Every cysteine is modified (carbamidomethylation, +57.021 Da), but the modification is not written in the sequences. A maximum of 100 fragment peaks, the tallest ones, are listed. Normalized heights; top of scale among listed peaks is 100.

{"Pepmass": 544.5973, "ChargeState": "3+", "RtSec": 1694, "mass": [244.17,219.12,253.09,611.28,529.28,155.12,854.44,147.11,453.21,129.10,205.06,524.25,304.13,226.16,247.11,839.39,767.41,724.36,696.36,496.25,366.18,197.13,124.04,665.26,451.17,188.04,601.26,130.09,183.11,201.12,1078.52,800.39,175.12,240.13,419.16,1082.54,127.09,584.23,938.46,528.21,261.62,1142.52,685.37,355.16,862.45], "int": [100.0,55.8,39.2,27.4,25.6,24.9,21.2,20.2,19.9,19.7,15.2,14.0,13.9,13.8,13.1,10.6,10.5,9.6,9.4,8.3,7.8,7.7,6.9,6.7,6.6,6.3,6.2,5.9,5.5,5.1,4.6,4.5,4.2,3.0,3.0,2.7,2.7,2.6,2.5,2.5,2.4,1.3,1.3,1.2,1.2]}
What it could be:
* M[Oxidation]VGM[Oxidation]VDISASLHDPK (99%)
Modifications: oxidation on M1 and oxidation on M4; Theoretical neutral mass: 1630.7695 Da; Explained intensity: 72%; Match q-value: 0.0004; Protein: NAD-specific glutamate dehydrogenase (LMXM_15_1010, E9AQA0); Residues the ladder does not order: M1-V2, S10-L11, H12-D13
Assigned peaks:
- 147.11: y1
- 244.17: y2
- 496.25: y4
- 696.36: y6
- 767.41: y7
- 854.44: y8
- 1082.54: y10
- 247.11: b2
- 304.13: b3
- 451.17: b4
- 665.26: b6
- 129.10: y1-H2O
- 130.09: y1-NH3
- 226.16: y2-H2O
- 183.11: b2-CH4SO
- 240.13: b3-CH4SO
- 601.26: b6-CH4SO
- 219.12: a2
- 201.12: int(IS)
- 205.06: int(GM[Oxidation])
- 253.09: int(HD)
- 366.18: int(LHD)
- 419.16: int(GM[Oxidation]VD)
- 453.21: int(SLHD)

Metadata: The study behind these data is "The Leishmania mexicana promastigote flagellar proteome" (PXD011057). This one is from Leishmania mexicana MHOM/GT/2001/U1103. Sample details: run type: fraction series; time: promastigote stage; material: deflagellated cell bodies; extract: detergent-soluble (1% octylglucoside supernatant); fraction: gel slice 3. Peptides were generated by digestion with trypsin. For these measurements the instrument was Q Exactive.